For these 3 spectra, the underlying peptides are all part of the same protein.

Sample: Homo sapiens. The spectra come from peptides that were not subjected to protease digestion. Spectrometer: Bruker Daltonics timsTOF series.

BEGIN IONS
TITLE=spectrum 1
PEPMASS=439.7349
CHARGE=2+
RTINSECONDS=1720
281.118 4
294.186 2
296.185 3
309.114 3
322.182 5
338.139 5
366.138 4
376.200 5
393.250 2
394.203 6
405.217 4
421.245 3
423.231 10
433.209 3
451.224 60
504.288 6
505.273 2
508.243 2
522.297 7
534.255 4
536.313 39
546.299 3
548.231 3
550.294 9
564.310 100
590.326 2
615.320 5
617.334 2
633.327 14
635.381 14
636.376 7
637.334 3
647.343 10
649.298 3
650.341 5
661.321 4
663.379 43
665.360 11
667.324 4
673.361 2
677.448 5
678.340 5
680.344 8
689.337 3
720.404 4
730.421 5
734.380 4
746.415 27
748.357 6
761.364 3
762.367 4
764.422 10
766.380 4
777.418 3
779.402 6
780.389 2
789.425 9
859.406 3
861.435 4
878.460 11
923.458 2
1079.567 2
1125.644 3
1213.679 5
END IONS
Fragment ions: 281.12 = y2 | 394.20 = y3 | 451.22 = y4 | 564.31 = y5 | 663.38 = y6 | 720.40 = y7 | 777.42 = y8 | 433.21 = y4-H2O | 546.30 = y5-H2O
Shortlist:
* TGGVIGIDF - almost certain

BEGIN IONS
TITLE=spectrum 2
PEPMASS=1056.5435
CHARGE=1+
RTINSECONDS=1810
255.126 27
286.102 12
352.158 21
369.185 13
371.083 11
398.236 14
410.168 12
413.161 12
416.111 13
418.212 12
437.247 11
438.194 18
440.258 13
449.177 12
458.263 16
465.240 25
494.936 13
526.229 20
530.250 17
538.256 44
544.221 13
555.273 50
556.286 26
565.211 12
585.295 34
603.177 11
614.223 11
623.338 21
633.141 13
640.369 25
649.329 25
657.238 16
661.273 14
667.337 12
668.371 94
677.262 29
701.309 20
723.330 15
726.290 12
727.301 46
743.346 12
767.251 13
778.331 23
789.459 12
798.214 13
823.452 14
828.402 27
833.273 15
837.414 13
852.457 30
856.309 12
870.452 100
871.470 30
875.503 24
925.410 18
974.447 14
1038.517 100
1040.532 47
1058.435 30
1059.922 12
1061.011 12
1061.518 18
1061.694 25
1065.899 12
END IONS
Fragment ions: 870.45 = y7 | 440.26 = b4 | 555.27 = b5 | 668.37 = b6 | 852.46 = b8 | 538.26 = b5-NH3 | 640.37 = a6 | 1038.52 = p-H2O | 369.19 = int PRD | 556.29 = b5+i | 871.47 = y7+i
Shortlist:
* SVPRDLPSW - almost certain

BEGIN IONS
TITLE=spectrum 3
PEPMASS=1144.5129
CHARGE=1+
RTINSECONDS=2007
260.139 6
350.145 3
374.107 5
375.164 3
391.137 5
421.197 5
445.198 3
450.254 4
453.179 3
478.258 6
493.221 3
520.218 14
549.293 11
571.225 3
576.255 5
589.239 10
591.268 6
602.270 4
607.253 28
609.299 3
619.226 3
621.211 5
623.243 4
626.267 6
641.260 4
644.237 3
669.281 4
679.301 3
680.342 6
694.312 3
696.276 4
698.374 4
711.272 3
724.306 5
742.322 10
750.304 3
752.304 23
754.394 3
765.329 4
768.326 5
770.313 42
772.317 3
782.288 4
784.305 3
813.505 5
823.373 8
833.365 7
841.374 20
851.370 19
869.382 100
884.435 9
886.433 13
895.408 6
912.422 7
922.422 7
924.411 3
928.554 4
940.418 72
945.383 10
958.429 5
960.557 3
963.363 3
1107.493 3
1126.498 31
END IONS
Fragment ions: 520.22 = b4 | 607.25 = b5 | 770.31 = b6 | 869.38 = b7 | 940.42 = b8 | 589.24 = b5-H2O | 752.30 = b6-H2O | 851.37 = b7-H2O | 742.32 = a6 | 912.42 = a8 | 1126.50 = p-H2O | 260.14 = int MK | 478.26 = int KSYV
Shortlist:
* EMMKSYVAW - almost certain

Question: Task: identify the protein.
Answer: DNA-dependent protein kinase catalytic subunit (PRKDC, P78527).